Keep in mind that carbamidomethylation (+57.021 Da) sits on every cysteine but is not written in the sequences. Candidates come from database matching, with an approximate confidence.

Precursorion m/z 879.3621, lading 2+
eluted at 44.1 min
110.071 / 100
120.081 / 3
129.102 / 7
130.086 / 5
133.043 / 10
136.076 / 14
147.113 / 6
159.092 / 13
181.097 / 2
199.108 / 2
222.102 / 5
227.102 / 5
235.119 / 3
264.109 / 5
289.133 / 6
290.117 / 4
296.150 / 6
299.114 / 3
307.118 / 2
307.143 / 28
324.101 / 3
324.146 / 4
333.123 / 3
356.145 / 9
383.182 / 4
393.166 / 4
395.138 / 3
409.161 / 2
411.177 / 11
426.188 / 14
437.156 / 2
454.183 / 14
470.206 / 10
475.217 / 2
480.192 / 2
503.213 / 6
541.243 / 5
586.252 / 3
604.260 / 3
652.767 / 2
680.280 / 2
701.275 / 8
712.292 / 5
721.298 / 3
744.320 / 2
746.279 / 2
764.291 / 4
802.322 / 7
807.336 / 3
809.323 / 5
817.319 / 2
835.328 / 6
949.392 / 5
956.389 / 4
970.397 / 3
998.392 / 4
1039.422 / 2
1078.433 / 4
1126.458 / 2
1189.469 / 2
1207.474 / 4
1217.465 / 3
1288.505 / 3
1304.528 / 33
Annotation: 110.07 (H immonium); 120.08 (F immonium); 129.10 (y1-H2O+); 130.09 (y1-NH3+); 133.04 (C(cam) immonium); 136.08 (Y immonium); 147.11 (y1+); 159.09 (W immonium); 199.11 (internal PE-CO); 227.10 (internal PE); 235.12 (internal HP); 289.13 (a2+); 290.12 (y2-NH3+); 296.15 (internal WH-CO); 299.11 (b2-H2O+); 307.14 (y2+); 324.10 (internal YC); 324.15 (internal WH); 333.12 (internal TCA); 356.15 (internal PEE); 395.14 (internal CAY); 426.19 (a3+); 454.18 (b3+); 470.21 (y3+); 480.19 (internal FTCA); 503.21 (internal PEEF); 541.24 (y4+); 604.26 (internal PEEFT); 652.77 (y10++); 680.28 (b5+); 701.28 (y5+); 712.29 (y11-H2O++); 721.30 (y11++); 764.29 (internal PEEFTC); 802.32 (y6+); 809.32 (b6+); 949.39 (y7+); 956.39 (b7+); 1039.42 (b8-H2O+); 1078.43 (y8+); 1189.47 (y9-H2O+); 1207.47 (y9+); 1217.47 (b9+); 1288.51 (b10+); 1304.53 (y10+)
Possible sequences:
- [Carbamyl]-SWHPEEFTCAYCK (near certain, 99%)
PTMs: carbamylation on the N-terminus; Calculated monoisotopic mass: 1756.6974 Da; Precursor error: +7.0 ppm; Share of listed intensity explained: 85%; Cleavages seen: 11 of 12; Protein: LIM domain-binding protein 3 (LDB3, O75112); Order not fixed by the main ion series: S1-W2

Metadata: The sample is from Homo sapiens. The sample was digested using trypsin. Fragmentation used: HCD.